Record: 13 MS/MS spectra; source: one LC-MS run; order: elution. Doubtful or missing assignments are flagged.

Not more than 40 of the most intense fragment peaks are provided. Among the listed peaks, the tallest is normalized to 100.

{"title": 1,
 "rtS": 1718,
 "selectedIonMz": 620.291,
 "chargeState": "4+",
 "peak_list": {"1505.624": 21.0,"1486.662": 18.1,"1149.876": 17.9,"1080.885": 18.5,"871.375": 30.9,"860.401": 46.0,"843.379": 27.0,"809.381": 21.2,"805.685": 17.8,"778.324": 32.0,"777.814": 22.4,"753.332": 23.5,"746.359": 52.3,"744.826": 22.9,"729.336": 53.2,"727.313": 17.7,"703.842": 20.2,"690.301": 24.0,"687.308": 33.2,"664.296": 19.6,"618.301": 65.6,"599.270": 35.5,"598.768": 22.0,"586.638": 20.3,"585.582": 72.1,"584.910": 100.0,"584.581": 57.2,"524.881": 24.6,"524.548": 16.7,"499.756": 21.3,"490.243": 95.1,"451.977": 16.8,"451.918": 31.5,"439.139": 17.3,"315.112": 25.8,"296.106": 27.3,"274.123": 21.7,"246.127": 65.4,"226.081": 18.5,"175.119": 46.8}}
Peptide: (cam)-KPGC(cam)YDNGKHYQINQQWER
Probability correct: 0.35
Competing matches: none
Fragment ions: 175.119 [y1]; 490.243 [y3]; 618.301 [y4]; 746.359 [y5]; 860.401 [y6]; 778.324 [b6]; 753.332 [b12²⁺]; 729.336 [y5-NH3]; 843.379 [y6-NH3]; 598.768 [b10-H2O²⁺]; 744.826 [b12-NH3²⁺]; 315.112 [internal PGC(cam)]

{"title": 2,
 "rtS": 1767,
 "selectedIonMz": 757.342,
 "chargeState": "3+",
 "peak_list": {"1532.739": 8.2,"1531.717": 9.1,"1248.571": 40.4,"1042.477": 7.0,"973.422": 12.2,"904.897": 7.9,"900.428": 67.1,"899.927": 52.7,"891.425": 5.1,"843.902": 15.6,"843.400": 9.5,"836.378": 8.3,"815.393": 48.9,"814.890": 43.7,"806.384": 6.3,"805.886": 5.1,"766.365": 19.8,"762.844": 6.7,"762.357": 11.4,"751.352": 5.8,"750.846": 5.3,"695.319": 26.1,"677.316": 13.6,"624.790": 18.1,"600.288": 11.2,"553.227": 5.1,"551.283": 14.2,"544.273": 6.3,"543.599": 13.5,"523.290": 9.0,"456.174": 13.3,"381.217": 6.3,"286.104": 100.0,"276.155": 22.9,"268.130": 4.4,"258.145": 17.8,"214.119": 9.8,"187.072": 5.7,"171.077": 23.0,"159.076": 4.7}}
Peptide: GEP(ox)GDP(ox)GPP(ox)GLP(ox)GTSVRDEDEK
Probability correct: 0.40
Competing matches: none
Fragment ions: 276.155 [y2]; 1248.571 [y11]; 624.790 [y11²⁺]; 1531.717 [y14]; 766.365 [y14²⁺]; 814.890 [y15²⁺]; 843.400 [y16²⁺]; 899.927 [y17²⁺]; 1042.477 [y20²⁺]; 695.319 [y20³⁺]; 187.072 [b2]; 258.145 [y2-H2O]; 805.886 [y15-H2O²⁺]; 806.384 [y15-NH3²⁺]; 159.076 [a2]; 268.130 [internal P(ox)GP]; 286.104 [internal P(ox)GD]; 456.174 [internal P(ox)GDP(ox)G]; 551.283 [internal P(ox)GPP(ox)GL]; 553.227 [internal P(ox)GDP(ox)GP]; 815.393 [y15²⁺+i]; 843.902 [y16²⁺+i]; 900.428 [y17²⁺+i]

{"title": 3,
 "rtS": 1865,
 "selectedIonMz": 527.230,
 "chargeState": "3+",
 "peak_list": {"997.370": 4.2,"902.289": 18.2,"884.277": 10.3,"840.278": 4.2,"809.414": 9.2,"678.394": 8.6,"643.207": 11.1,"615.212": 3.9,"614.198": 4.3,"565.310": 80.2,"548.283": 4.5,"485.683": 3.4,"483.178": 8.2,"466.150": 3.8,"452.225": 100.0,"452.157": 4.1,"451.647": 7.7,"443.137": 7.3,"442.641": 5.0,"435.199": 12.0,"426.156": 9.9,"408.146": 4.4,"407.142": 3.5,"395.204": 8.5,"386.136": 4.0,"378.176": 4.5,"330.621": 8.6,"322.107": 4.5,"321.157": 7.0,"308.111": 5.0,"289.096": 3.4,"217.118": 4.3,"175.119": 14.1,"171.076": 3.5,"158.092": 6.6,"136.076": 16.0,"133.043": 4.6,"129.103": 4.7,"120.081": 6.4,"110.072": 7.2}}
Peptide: C(cam)QHGC(cam)QNELGGYR via the M+1 peak
Probability correct: 0.90
Competing matches: none
Mods: carbamidomethylation on C1 and carbamidomethylation on C5; Chemical formula: C62H95N23O22S2; Calculated mass: 1577.6463 Da; Matched intensity: 72%
Fragment ions: 175.119 [y1]; 395.204 [y3]; 452.225 [y4]; 565.310 [y5]; 289.096 [b2]; 426.156 [b3]; 483.178 [b4]; 643.207 [b5]; 322.107 [b5²⁺]; 386.136 [b6²⁺]; 158.092 [y1-NH3]; 321.157 [y2-NH3]; 378.176 [y3-NH3]; 435.199 [y4-NH3]; 548.283 [y5-NH3]; 408.146 [b3-H2O]; 466.150 [b4-NH3]; 133.043 [a1]; 615.212 [a5]; 110.072 [immonium H]; 136.076 [immonium Y]

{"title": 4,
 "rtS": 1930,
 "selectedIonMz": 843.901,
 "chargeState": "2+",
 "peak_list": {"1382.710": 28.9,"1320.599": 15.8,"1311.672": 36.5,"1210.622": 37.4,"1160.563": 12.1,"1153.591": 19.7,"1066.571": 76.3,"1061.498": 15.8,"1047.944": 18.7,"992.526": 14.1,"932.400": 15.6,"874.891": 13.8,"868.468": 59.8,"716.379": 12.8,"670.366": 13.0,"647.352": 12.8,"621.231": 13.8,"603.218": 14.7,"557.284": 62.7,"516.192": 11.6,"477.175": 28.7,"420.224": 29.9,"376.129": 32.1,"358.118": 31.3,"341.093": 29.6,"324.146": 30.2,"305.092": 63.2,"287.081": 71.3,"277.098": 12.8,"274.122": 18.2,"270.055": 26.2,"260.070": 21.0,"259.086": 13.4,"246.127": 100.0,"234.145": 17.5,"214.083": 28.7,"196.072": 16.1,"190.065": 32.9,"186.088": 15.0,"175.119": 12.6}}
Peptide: (cam)-C(cam)SATGSPTPTIHWSK
Probability correct: 0.75
Competing matches: none
Fragment ions: 234.145 [y2]; 420.224 [y3]; 557.284 [y4]; 670.366 [y5]; 868.468 [y7]; 1066.571 [y9]; 1153.591 [y10]; 1210.622 [y11]; 1311.672 [y12]; 1382.710 [y13]; 305.092 [b2]; 376.129 [b3]; 477.175 [b4]; 621.231 [b6]; 287.081 [b2-H2O]; 358.118 [b3-H2O]; 516.192 [b5-H2O]; 603.218 [b6-H2O]; 190.065 [a1]; 277.098 [a2]; 274.122 [internal WS]; 324.146 [internal HW]; 647.352 [internal PTPTIH]

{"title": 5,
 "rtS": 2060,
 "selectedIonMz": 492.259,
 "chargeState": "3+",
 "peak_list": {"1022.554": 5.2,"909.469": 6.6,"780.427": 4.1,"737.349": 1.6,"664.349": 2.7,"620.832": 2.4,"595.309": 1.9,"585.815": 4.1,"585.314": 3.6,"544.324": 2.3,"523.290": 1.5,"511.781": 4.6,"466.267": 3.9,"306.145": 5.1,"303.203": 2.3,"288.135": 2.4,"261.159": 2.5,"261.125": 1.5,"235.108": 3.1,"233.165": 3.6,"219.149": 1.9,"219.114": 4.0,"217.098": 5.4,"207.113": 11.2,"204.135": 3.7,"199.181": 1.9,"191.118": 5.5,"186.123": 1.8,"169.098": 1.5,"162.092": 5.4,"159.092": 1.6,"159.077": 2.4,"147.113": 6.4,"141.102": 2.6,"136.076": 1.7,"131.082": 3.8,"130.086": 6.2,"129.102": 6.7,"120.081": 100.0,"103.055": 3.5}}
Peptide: FSAFLEK(cam)EYGVK
Probability correct: 0.70
Competing matches: none
Fragment ions: 147.113 [y1]; 303.203 [y3]; 466.267 [y4]; 595.309 [y5]; 780.427 [y6]; 909.469 [y7]; 1022.554 [y8]; 511.781 [y8²⁺]; 585.314 [y9²⁺]; 620.832 [y10²⁺]; 664.349 [y11²⁺]; 235.108 [b2]; 306.145 [b3]; 129.102 [y1-H2O]; 130.086 [y1-NH3]; 217.098 [b2-H2O]; 288.135 [b3-H2O]; 207.113 [a2]; 131.082 [internal SA-CO]; 159.077 [internal SA]; 191.118 [internal AF-CO]; 219.114 [internal AF]; 233.165 [internal FL-CO]; 261.159 [internal FL]; 120.081 [immonium F]; 136.076 [immonium Y]; 585.815 [y9²⁺+i]

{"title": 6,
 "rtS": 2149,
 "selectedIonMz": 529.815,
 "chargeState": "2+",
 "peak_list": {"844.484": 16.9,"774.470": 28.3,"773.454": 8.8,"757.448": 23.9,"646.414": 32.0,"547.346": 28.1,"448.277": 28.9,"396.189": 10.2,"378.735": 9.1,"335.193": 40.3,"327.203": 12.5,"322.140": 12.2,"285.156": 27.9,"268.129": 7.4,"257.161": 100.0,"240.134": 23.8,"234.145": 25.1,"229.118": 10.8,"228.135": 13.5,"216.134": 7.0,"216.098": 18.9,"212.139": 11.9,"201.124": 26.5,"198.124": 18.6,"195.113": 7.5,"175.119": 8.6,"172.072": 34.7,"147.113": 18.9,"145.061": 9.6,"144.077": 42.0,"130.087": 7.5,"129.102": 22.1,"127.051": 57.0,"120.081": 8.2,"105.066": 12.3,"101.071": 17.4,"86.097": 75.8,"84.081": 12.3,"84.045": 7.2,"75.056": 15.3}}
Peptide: (cam)-NLQVVLTSK
Probability correct: 0.80
Competing matches: none
Fragment ions: 147.113 [y1]; 234.145 [y2]; 335.193 [y3]; 448.277 [y4]; 547.346 [y5]; 646.414 [y6]; 774.470 [y7]; 172.072 [b1]; 285.156 [b2]; 129.102 [y1-H2O]; 130.087 [y1-NH3]; 216.134 [y2-H2O]; 757.448 [y7-NH3]; 378.735 [y7-H2O²⁺]; 268.129 [b2-NH3]; 396.189 [b3-NH3]; 144.077 [a1]; 257.161 [a2]; 228.135 [internal QV]; 327.203 [internal QVV]; 84.045 [immonium Q-NH3]; 84.081 [immonium K-NH3]; 86.097 [immonium L/I]; 101.071 [immonium Q]

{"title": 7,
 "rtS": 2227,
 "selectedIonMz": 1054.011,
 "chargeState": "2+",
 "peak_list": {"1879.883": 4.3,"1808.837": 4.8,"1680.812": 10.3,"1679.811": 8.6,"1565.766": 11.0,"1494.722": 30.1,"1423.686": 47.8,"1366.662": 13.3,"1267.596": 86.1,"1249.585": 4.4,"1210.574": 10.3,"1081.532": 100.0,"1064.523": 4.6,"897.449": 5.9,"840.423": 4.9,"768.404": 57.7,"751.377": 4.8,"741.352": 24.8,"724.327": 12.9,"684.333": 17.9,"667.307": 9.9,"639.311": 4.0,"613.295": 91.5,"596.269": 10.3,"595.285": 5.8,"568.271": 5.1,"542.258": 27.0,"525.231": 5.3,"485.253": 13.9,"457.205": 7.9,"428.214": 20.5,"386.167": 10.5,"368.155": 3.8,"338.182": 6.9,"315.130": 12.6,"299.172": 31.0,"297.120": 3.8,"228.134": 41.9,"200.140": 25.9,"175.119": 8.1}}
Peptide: (cam)-VAAENAAGVGEPSEPSVFYR
Probability correct: 0.50
Competing matches: none
Fragment ions: 175.119 [y1]; 338.182 [y2]; 485.253 [y3]; 768.404 [y6]; 1081.532 [y9]; 1267.596 [y11]; 1366.662 [y12]; 1423.686 [y13]; 1494.722 [y14]; 1565.766 [y15]; 1679.811 [y16]; 1808.837 [y17]; 1879.883 [y18]; 228.134 [b2]; 299.172 [b3]; 428.214 [b4]; 542.258 [b5]; 613.295 [b6]; 684.333 [b7]; 741.352 [b8]; 840.423 [b9]; 897.449 [b10]; 1210.574 [b13]; 751.377 [y6-NH3]; 1249.585 [y11-H2O]; 525.231 [b5-NH3]; 595.285 [b6-H2O]; 596.269 [b6-NH3]; 667.307 [b7-NH3]; 724.327 [b8-NH3]; 200.140 [a2]; 297.120 [internal AEN-H2O]; 315.130 [internal AEN]; 386.167 [internal AAEN]; 1680.812 [y16+i]

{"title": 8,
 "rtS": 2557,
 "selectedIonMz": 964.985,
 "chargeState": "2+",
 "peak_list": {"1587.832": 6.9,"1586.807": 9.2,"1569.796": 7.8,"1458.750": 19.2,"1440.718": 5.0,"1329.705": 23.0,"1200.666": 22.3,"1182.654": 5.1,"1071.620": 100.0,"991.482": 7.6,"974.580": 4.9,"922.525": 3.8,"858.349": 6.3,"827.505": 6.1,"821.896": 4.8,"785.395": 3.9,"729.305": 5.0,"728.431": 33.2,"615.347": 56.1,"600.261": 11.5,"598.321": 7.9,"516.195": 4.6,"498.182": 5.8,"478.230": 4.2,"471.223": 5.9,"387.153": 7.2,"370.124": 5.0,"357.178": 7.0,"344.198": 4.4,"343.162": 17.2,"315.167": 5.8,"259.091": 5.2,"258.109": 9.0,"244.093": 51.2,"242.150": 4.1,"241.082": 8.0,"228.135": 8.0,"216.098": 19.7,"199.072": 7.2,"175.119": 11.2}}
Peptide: (cam)-GEVQEEEPFVLPLTER
Probability correct: 0.75
Competing matches: none
Fragment ions: 175.119 [y1]; 615.347 [y5]; 728.431 [y6]; 827.505 [y7]; 1071.620 [y9]; 1200.666 [y10]; 1329.705 [y11]; 1458.750 [y12]; 1586.807 [y13]; 244.093 [b2]; 343.162 [b3]; 471.223 [b4]; 600.261 [b5]; 729.305 [b6]; 858.349 [b7]; 598.321 [y5-NH3]; 1182.654 [y10-H2O]; 785.395 [y13-NH3²⁺]; 216.098 [a2]; 315.167 [a3]; 228.135 [internal VQ]; 241.082 [internal EE-H2O]; 258.109 [internal QE]; 259.091 [internal EE]; 344.198 [internal PFV]; 357.178 [internal EVQ]; 387.153 [internal QEE]; 516.195 [internal QEEE]

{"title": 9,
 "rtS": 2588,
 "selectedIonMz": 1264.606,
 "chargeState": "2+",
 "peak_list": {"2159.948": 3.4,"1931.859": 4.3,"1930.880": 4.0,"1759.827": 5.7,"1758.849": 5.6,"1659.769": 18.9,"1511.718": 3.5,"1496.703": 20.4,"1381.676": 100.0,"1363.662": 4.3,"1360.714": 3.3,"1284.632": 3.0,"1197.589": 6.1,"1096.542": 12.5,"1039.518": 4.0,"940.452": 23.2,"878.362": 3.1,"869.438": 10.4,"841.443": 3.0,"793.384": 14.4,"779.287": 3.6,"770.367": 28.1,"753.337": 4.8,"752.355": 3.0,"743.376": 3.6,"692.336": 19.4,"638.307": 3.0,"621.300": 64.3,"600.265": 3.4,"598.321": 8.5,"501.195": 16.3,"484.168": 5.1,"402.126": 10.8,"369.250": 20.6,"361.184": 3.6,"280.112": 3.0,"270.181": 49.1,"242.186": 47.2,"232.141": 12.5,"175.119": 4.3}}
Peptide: (cam)-VLVNDGDVYDPSTGVFTAPYEGR
Probability correct: 0.70
Competing matches: none
Fragment ions: 175.119 [y1]; 232.141 [y2]; 361.184 [y3]; 621.300 [y5]; 692.336 [y6]; 793.384 [y7]; 940.452 [y8]; 1039.518 [y9]; 1096.542 [y10]; 1197.589 [y11]; 1284.632 [y12]; 1381.676 [y13]; 1496.703 [y14]; 1659.769 [y15]; 1758.849 [y16]; 1930.880 [y18]; 2159.948 [y20]; 270.181 [b2]; 369.250 [b3]; 598.321 [b5]; 770.367 [b7]; 869.438 [b8]; 1363.662 [y13-H2O]; 752.355 [b7-H2O]; 753.337 [b7-NH3]; 242.186 [a2]; 841.443 [a8]; 402.126 [internal NDGD]

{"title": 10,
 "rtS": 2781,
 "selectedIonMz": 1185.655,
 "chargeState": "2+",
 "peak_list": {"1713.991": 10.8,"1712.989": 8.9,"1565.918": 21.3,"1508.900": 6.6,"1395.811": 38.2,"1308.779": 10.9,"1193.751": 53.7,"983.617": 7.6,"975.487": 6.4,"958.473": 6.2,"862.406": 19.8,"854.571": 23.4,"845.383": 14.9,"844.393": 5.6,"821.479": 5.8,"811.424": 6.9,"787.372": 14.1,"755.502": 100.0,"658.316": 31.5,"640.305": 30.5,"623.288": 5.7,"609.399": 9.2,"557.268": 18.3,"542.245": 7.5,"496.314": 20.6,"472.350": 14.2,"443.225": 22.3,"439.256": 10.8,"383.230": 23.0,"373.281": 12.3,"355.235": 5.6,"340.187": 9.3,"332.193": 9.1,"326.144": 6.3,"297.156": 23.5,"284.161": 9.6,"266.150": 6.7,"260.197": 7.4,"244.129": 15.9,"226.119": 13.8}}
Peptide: (cam)-VSAQNTFGISDPLEVPSVVIIK
Probability correct: 0.70
Competing matches: none
Fragment ions: 260.197 [y2]; 373.281 [y3]; 472.350 [y4]; 755.502 [y7]; 854.571 [y8]; 983.617 [y9]; 1193.751 [y11]; 1308.779 [y12]; 1395.811 [y13]; 1508.900 [y14]; 1565.918 [y15]; 1712.989 [y16]; 244.129 [b2]; 443.225 [b4]; 557.268 [b5]; 658.316 [b6]; 862.406 [b8]; 975.487 [b9]; 226.119 [b2-H2O]; 297.156 [b3-H2O]; 640.305 [b6-H2O]; 787.372 [b7-H2O]; 844.393 [b8-H2O]; 845.383 [b8-NH3]; 266.150 [internal VPS-H2O]; 284.161 [internal VPS]; 340.187 [internal PLE]; 383.230 [internal VPSV]; 439.256 [internal PLEV]; 496.314 [internal PSVVI]; 609.399 [internal PSVVII]; 1713.991 [y16+i]

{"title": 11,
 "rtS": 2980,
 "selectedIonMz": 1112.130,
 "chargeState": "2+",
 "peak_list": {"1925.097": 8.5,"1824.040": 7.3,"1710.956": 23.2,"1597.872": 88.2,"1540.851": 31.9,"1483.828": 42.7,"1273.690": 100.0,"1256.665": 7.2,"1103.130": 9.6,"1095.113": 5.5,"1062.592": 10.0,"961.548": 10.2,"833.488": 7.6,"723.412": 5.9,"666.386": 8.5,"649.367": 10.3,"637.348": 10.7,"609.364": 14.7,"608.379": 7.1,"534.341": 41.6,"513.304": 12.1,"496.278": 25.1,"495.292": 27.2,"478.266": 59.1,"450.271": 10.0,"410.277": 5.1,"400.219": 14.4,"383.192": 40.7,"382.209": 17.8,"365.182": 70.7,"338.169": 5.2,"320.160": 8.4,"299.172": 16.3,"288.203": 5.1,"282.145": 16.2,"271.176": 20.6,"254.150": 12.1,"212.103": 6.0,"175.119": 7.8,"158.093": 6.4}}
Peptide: no reliable match

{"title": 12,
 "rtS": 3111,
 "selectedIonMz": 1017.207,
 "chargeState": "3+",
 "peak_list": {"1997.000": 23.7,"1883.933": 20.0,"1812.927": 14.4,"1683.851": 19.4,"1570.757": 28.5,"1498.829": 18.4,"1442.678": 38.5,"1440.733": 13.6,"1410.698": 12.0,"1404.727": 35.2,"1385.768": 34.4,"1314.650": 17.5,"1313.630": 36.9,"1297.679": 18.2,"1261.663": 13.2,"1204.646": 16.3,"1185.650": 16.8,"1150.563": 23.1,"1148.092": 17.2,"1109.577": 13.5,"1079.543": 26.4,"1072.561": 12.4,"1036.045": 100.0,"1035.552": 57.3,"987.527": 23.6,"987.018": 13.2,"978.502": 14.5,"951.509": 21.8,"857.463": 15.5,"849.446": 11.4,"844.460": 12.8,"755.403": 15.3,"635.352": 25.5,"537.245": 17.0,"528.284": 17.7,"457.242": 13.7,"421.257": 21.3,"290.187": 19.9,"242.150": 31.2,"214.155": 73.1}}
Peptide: (cam)-LASQANIAQVLAELKEYATEVDVDFVR
Probability correct: 0.35
Competing matches: none
Fragment ions: 421.257 [y3]; 635.352 [y5]; 849.446 [y7]; 978.502 [y8]; 1079.543 [y9]; 1150.563 [y10]; 1313.630 [y11]; 1442.678 [y12]; 1570.757 [y13]; 1683.851 [y14]; 1812.927 [y15]; 1883.933 [y16]; 1997.000 [y17]; 1148.092 [y20²⁺]; 1204.646 [y21²⁺]; 1261.663 [y22²⁺]; 1404.727 [y25²⁺]; 242.150 [b2]; 457.242 [b4]; 528.284 [b5]; 755.403 [b7]; 1035.552 [b10-H2O]; 214.155 [a2]

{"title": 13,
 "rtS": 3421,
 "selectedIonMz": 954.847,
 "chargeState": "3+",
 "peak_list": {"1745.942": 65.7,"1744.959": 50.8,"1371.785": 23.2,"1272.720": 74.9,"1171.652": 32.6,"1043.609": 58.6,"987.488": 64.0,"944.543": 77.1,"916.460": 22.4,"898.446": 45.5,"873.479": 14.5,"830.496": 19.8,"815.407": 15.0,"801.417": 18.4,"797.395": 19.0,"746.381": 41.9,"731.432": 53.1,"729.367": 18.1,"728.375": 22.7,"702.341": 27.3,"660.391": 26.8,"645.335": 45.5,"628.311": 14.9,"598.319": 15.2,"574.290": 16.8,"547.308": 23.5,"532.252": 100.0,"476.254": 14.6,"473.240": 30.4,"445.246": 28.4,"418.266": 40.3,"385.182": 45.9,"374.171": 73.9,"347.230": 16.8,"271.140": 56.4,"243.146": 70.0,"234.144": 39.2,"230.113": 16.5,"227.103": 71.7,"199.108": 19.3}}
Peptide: (cam)-NVNFLTSTAIPEFVTQVNVALEALSK
Probability correct: 0.75
Competing matches: none
Fragment ions: 234.144 [y2]; 347.230 [y3]; 418.266 [y4]; 547.308 [y5]; 660.391 [y6]; 731.432 [y7]; 830.496 [y8]; 944.543 [y9]; 1043.609 [y10]; 1171.652 [y11]; 1272.720 [y12]; 1371.785 [y13]; 1744.959 [y16]; 271.140 [b2]; 385.182 [b3]; 532.252 [b4]; 645.335 [b5]; 746.381 [b6]; 628.311 [b5-NH3]; 728.375 [b6-H2O]; 729.367 [b6-NH3]; 815.407 [b7-H2O]; 916.460 [b8-H2O]; 987.488 [b9-H2O]; 243.146 [a2]; 199.108 [internal PE-CO]; 227.103 [internal PE]; 230.113 [internal TQ]; 374.171 [internal PEF]; 473.240 [internal PEFV]; 574.290 [internal PEFVT]; 702.341 [internal PEFVTQ]

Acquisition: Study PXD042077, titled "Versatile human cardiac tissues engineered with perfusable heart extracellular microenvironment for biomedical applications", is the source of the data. Sample species: Sus scrofa domesticus. Sample conditions: material: decellularized heart extracellular matrix hydrogel. The digesting enzyme was trypsin. Mass spectrometer Q Exactive HF, fragmentation HCD.